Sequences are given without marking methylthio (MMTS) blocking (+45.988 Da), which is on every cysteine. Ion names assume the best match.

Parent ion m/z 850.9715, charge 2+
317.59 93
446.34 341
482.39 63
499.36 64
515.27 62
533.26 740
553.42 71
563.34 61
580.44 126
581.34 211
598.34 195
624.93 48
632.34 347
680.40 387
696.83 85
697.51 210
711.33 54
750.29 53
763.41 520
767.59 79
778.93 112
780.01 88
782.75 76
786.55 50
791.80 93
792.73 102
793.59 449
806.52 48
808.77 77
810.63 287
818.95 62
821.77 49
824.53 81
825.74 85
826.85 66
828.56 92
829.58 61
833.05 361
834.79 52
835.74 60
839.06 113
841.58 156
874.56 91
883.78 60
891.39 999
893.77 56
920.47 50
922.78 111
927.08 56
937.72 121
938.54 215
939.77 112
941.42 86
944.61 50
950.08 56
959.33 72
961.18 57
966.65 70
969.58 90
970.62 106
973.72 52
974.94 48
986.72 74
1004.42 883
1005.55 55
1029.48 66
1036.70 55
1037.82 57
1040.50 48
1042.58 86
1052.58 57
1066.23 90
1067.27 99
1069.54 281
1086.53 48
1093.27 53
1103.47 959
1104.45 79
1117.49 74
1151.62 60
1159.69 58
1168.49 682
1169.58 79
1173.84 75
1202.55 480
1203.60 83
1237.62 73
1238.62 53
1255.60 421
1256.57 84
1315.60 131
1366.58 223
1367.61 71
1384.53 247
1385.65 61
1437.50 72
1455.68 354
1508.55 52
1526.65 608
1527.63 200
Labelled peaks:
y5: 533.26
y6 +V: 632.34
y7 +M: 763.41
y8 +Q: 891.39
y9 +I: 1004.42
y10 +V: 1103.47
y11 +V: 1202.55
y12 +L: 1315.60
b5: 499.36
b6 +V: 598.34
b7 +V: 697.51
b8 +I: 810.63
b9 +Q: 938.54
b10 +M: 1069.54
b11 +V: 1168.49
b12 +S: 1255.60
b13 +E: 1384.53
b14 +A: 1455.68
b15 +A: 1526.65
y5-H2O: 515.27
y10-NH3: 1086.53
b5-NH3: 482.39
b6-H2O: 580.44
b6-NH3: 581.34
b7-NH3: 680.40
b9-H2O: 920.47
b10-NH3: 1052.58
b11-NH3: 1151.62
b12-H2O: 1237.62
b13-H2O: 1366.58
y4 or y8^2: 446.34
y9 iso1: 1005.55
y10 iso1: 1104.45
b11 iso1: 1169.58
y11 iso1: 1203.60
b12 iso1: 1256.57
b13 iso1: 1385.65
b15 iso1: 1527.63
Candidates, best first:
* ANSLLVVIQMVSEAAR (99%)
Modified residues: none | Mass error: -0.4 ppm | Intensity explained: 68% | Bonds covered: 12 of 15 | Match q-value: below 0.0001 | Protein match: rRNA N-glycosidase (BEMITA_LOCUS9808, A0A9P0AI29) | Residues: 179-194 | Stretches of unproven order: A1-L4

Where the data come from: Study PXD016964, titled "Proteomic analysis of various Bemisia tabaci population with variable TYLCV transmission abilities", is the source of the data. Source species: Bemisia tabaci. Proteins were proteolysed with trypsin. Instrument | LTQ Orbitrap Velos. Fragments were measured at unit resolution, so match them within 0.5 m/z.